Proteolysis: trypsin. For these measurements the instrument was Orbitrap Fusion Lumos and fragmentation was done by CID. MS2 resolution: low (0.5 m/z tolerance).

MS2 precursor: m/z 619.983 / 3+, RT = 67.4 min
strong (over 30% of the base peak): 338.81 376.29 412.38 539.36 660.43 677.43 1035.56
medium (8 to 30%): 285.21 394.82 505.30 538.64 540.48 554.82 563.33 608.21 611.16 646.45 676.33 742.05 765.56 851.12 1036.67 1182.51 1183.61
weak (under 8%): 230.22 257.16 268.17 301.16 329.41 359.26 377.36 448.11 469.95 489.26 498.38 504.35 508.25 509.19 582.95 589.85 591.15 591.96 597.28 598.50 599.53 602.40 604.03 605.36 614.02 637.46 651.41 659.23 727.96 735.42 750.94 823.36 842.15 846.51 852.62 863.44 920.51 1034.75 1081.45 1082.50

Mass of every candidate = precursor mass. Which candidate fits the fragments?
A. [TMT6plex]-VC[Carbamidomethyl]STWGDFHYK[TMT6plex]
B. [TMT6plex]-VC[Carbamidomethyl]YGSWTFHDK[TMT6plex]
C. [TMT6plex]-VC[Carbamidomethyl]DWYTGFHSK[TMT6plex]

Answer: A
Matched b and y ions per candidate: 19 for A, 6 for B and 7 for C.

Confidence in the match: 0.99
Fragment ions: a1 at 301.16; b1 at 329.41; y3(2+) at 338.81; y1-NH3 at 359.26; y1 at 376.29; y1 iso1 at 377.36; y7(3+) at 394.82; y4(2+) at 412.38; y5(2+) at 469.95; b2 at 489.26; y6(2+) at 498.38; y2 at 539.36; y2 iso1 at 540.48; b9(2+) at 660.43; y3 at 676.33; b4 at 677.43; b10(2+) at 742.05; y10(2+) at 765.56; y4 at 823.36; b5 at 863.44; b6 at 920.51; b7 at 1035.56; b7 iso1 at 1036.67; b8 at 1182.51; b8 iso1 at 1183.61